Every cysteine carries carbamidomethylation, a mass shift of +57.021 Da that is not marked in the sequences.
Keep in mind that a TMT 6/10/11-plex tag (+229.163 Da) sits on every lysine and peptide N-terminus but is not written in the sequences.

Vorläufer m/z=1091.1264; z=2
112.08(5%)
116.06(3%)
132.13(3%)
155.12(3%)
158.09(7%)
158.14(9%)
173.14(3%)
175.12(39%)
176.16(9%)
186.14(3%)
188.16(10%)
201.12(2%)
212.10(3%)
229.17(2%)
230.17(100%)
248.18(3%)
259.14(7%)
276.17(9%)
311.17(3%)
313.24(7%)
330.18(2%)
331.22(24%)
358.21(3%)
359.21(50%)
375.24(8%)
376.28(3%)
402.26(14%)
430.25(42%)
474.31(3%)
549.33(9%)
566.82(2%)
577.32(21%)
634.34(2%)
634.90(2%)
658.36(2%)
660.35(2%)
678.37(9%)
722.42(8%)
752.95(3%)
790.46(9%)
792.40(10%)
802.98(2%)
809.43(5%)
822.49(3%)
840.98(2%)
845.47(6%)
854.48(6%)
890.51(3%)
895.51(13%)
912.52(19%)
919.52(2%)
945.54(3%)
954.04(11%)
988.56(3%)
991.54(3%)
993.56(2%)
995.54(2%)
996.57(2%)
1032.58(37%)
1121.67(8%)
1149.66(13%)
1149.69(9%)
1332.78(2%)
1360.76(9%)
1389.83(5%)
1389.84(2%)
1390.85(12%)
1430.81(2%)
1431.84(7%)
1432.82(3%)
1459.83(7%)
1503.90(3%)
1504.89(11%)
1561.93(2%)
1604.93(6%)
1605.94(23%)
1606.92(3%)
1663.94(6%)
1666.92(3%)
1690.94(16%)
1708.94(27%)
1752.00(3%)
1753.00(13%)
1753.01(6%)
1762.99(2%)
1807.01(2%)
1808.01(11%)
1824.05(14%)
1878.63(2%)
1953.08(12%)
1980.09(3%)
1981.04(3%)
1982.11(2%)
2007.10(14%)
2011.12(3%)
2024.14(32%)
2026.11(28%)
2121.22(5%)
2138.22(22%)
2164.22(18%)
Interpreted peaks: 230.17 tag ion, 359.21 b1, 430.25 b2, 175.12 y1, 1032.58 y9, 331.22 a1, 577.32 b3, 1690.94 b11-17, 402.26 a2, 1149.66 b6, 895.51 b12-17(2+), 792.40 b5, 549.33 a3, 276.17 y2, 1360.76 b8, 678.37 b4, 1121.67 a6, 722.42 y6, 375.24 y3, 1431.84 a9, 259.14 y2-17, 1459.83 b9, 158.09 y1-17, 845.47 b11-18(2+), 854.48 b11(2+), 1604.93 y12, 474.31 y4, 358.21 y3-17, 311.17 int PNV, 212.10 int PN, 1606.92 b10, 1503.90 y11, 1752.00 y13, 995.54 b14-17(2+), 1807.01 b12, 201.12 int TV, 660.35 b4-18, 1389.84 y10, 658.36 int PNVFTV, 802.98 y12(2+)
Proposed sequence: EAFTNKPNVFTVVTR (confidence 99%)
Mods: only the fixed ones; Bonds covered: 13 of 14; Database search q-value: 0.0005; Species: Homo sapiens; Order taken from the database: P7-N8

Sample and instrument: Biological source: Homo sapiens. Experimental condition: material: secretome (cell culture supernatant). The peptides come from proteins digested with trypsin. The mass spectrometer used for acquisition was Q Exactive.